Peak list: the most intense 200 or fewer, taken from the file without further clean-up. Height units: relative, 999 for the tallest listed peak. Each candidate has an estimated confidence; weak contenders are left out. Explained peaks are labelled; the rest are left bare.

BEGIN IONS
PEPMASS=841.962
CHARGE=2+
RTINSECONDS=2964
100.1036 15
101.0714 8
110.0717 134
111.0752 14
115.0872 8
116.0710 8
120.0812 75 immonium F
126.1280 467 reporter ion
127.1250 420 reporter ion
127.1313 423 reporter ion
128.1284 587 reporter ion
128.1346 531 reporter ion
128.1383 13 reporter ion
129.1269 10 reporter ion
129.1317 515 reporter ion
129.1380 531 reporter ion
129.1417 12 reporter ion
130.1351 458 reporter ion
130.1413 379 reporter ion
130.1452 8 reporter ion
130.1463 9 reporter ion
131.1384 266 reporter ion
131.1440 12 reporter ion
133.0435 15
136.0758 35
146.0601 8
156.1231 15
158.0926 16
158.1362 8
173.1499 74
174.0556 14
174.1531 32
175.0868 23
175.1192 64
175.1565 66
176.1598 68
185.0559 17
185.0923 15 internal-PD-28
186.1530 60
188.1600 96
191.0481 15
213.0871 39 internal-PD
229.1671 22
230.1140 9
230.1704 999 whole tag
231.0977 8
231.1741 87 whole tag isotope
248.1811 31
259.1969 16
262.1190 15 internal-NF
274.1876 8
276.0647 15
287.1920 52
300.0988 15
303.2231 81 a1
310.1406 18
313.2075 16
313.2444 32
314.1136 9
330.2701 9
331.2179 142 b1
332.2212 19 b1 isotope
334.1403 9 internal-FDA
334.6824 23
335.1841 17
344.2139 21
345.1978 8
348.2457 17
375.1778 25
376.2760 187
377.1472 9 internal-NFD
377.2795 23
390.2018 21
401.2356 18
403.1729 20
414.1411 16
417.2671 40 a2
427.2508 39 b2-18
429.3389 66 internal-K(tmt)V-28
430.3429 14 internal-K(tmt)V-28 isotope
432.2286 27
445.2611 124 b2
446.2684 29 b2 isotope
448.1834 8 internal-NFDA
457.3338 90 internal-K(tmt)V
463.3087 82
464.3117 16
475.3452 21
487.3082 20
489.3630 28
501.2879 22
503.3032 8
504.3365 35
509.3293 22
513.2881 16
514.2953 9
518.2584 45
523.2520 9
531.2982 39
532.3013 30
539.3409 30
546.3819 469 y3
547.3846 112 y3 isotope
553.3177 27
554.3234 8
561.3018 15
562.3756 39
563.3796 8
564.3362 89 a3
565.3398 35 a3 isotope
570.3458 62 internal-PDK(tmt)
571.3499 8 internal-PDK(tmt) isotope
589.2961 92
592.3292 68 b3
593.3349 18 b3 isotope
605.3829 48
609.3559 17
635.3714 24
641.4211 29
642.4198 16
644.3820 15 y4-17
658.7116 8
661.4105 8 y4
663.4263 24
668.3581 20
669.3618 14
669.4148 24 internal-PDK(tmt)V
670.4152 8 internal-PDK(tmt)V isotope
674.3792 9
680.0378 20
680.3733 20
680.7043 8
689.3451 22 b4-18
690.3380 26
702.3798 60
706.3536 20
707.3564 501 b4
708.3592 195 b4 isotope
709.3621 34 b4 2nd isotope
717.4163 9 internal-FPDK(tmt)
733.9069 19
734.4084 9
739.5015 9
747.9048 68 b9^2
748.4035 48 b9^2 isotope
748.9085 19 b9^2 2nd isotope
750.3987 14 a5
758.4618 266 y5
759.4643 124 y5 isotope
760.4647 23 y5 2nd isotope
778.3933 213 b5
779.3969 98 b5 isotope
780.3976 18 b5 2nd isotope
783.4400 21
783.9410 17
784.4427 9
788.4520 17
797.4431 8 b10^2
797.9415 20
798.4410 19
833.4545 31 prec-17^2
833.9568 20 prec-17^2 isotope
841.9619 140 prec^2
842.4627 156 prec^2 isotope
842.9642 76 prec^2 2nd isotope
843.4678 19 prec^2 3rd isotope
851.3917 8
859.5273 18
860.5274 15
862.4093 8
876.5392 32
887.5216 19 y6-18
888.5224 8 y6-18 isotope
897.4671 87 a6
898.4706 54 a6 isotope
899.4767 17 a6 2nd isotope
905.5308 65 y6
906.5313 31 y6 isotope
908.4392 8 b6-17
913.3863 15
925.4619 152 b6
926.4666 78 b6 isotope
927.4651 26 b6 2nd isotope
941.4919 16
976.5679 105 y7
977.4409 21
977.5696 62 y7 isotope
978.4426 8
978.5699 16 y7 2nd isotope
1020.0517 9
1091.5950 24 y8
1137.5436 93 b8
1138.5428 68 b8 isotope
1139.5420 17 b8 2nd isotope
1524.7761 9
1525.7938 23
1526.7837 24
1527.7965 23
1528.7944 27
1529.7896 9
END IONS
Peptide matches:
1) (tmt)-TNFDAFPDK(tmt)VA [99%]
Mods: a TMT 6/10/11-plex tag on the N-terminus and a TMT 6/10/11-plex tag on K9
Elemental formula: C72[13C]8H121N15[15N]2O22
Monoisotopic mass: 1681.9081 Da
Matched intensity: 78%
Cleavages seen: 10 of 10
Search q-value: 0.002
Peptide ends: one end was not made by the enzyme
Stretches of unproven order: none

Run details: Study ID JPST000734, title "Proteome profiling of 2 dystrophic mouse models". Sample from Mus musculus. The proteins had been digested by trypsin. Instrument and fragmentation method: Q Exactive, HCD.